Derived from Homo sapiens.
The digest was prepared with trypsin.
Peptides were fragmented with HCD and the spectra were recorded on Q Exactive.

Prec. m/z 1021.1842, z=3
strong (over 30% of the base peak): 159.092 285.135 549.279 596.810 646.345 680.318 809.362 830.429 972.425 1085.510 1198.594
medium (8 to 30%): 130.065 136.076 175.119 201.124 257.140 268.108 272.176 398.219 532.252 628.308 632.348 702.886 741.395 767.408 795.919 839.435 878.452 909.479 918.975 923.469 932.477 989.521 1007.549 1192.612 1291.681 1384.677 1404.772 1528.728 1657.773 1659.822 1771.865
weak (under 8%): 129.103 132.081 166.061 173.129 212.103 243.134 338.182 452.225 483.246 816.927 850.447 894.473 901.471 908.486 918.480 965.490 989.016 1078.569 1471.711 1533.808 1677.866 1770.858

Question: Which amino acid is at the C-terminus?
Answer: Arginine, written R.

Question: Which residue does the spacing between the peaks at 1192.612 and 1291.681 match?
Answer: The gap equals 99.069 and corresponds to valine (V), which has a residue mass of 99.068.

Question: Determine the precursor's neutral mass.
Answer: Result 3060.531 Da; calc: (m/z − 1.00728) × 3.

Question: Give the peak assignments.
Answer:
136.076  imm. Y
159.092  imm. W
173.129  internal-SL-28
175.119  y1
201.124  internal-SL
212.103  internal-PN
243.134  internal-EI
257.140  a2
285.135  b2
338.182  y2
398.219  b3
452.225  y3
483.246  b8^2
532.252  y4-17
549.279  y4
596.810  b10^2
628.308  b5
646.345  b11^2
680.318  y5
702.886  b12^2
741.395  b6
767.408  b13^2
795.919  b14^2
809.362  y6
830.429  b15-18^2
839.435  b15^2
878.452  b7
923.469  b16-18^2
932.477  b16^2
965.490  b8
972.425  y7
989.016  b17^2
989.521  b17^2 M+1
1078.569  b9
1085.510  y8
1192.612  b10
1198.594  y9
1291.681  b11
1384.677  y10
1404.772  b12
1471.711  y11
1528.728  y12
1533.808  b13
1657.773  y13
1677.866  b15
1770.858  y14
1771.865  y14 M+1

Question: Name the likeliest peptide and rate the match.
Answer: FHLTEIHSLNVLEGSWILYEMPNYR
Estimated probability: 0.99
Competing matches: none close